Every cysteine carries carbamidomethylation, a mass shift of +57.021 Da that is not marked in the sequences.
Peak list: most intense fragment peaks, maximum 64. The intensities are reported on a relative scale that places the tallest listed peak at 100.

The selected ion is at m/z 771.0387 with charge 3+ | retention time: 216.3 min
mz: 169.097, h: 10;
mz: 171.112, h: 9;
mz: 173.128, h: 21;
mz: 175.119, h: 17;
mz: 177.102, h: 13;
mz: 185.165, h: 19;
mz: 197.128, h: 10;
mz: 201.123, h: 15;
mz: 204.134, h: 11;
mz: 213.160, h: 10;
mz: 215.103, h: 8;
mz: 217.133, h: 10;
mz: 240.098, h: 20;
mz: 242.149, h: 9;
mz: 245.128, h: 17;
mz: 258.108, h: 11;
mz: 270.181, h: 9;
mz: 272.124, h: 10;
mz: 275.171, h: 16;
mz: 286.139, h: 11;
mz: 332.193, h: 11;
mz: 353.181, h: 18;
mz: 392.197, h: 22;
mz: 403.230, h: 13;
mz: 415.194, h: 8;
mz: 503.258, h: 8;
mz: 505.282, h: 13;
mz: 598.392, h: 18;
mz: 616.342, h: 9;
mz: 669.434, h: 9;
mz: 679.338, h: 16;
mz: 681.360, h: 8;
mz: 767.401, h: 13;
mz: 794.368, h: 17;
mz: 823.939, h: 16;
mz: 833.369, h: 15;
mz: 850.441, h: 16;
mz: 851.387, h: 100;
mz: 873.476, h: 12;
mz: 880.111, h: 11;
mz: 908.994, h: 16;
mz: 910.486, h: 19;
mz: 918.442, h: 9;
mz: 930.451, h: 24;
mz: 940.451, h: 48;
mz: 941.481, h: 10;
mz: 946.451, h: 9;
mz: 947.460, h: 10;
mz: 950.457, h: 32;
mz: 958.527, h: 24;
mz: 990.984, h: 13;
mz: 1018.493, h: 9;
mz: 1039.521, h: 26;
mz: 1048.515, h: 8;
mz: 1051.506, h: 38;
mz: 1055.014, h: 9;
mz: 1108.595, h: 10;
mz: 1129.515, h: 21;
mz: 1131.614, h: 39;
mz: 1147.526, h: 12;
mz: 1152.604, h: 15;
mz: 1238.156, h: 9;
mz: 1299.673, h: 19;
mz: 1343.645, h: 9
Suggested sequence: VDGLDGFELGGSITVGDFEAGQK - 99%
PTMs: none
Molecular formula: C101H155N25O37
Precursor error: -3.2 ppm
Explained intensity: 36%
Precursor neutral mass: 2310.094 Da
Residues whose order the peaks leave open: V1-D2, L4-E8, G10-S12, F18-E19, Q22-K23
Marked peaks: 215.10 (b2), 240.10 (int EAG-H2O), 258.11 (int EAG), 272.12 (b3), 275.17 (y2), 286.14 (int DGL), 332.19 (y3), 403.23 (y4), 679.34 (y6), 794.37 (y7), 833.37 (b8), 851.39 (y8), 946.45 (b9), 947.46 (b9 M+1), 950.46 (y9), 1051.51 (y10), 1129.52 (b12-H2O), 1147.53 (b12), 1343.65 (b14-H2O)

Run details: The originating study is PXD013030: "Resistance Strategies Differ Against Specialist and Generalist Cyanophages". Sample conditions: organism: Synechococcus; treatment: uninfected. enzyme=trypsin. Acquisition: HCD on Q Exactive.